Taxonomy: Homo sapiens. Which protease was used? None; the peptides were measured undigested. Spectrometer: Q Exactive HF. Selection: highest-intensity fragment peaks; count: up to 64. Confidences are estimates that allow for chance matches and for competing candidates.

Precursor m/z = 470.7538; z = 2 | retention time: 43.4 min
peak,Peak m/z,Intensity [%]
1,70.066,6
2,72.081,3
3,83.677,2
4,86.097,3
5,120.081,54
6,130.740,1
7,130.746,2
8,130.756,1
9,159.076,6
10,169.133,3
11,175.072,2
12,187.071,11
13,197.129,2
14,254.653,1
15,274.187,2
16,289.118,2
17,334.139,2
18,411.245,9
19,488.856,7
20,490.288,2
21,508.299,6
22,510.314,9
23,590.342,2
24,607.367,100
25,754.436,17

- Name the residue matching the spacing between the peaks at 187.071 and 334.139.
  Subtraction gives 147.068, which matches the residue mass of phenylalanine (F) (147.068).

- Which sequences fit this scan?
  DAFPVHRV [99%]

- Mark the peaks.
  {"607.367": "y(5)+", "120.081": "Imm-F", "754.436": "y(6)+", "187.071": "b(2)+", "510.314": "y(4)+", "411.245": "y(3)+", "70.066": "Imm-P", "159.076": "a(2)+", "169.133": "int. PV-CO", "72.081": "Imm-V", "590.342": "y(5)-NH3+", "490.288": "int. PVHR", "274.187": "y(2)+", "334.139": "b(3)+", "197.129": "int. PV"}